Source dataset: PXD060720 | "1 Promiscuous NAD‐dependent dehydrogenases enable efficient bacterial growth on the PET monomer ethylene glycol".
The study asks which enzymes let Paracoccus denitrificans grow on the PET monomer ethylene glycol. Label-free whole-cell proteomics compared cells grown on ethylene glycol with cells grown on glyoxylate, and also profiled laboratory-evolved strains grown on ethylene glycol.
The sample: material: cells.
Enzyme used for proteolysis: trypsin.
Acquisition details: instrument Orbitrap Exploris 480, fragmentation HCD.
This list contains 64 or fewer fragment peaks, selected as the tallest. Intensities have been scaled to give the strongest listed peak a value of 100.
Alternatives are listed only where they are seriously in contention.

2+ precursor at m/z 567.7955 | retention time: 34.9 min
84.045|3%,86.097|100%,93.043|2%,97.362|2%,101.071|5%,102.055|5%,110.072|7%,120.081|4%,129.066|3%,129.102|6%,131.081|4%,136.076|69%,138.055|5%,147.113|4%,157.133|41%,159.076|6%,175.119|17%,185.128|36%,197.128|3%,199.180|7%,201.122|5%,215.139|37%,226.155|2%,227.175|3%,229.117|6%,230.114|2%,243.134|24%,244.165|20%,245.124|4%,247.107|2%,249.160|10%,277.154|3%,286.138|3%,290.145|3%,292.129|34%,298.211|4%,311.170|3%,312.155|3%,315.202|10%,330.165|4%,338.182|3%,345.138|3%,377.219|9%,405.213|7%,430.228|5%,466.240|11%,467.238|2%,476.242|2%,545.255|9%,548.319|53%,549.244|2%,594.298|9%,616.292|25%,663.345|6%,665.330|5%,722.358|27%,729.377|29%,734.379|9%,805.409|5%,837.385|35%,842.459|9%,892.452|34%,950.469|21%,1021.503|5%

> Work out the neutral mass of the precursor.
From (m/z − 1.00728) × 2 we get 1133.576 Da.

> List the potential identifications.
ALLDGAQGAYR
Conf.: 90%
Next best: none in contention

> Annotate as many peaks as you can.
84.045 imm(Q-NH3), 86.097 imm(L/I), 101.071 imm(Q), 136.076 imm(Y), 157.133 a2, 175.119 y1, 185.128 b2, 199.180 internal LL-CO, 201.122 internal LD-CO, 227.175 internal LL, 229.117 internal LD, 286.138 internal LDG, 298.211 b3, 338.182 y2, 466.240 y4, 594.298 y5, 665.330 y6, 722.358 y7, 837.385 y8, 950.469 y9
Likely interfering peptide: AGYIIADDAPK (2+, m/z 567.30): 129.066 b2, 147.113 y1, 244.165 y2, 292.129 b3, 315.202 y3, 405.213 b4, 430.228 y4, 545.255 y5, 616.292 y6, 729.377 y7, 842.459 y8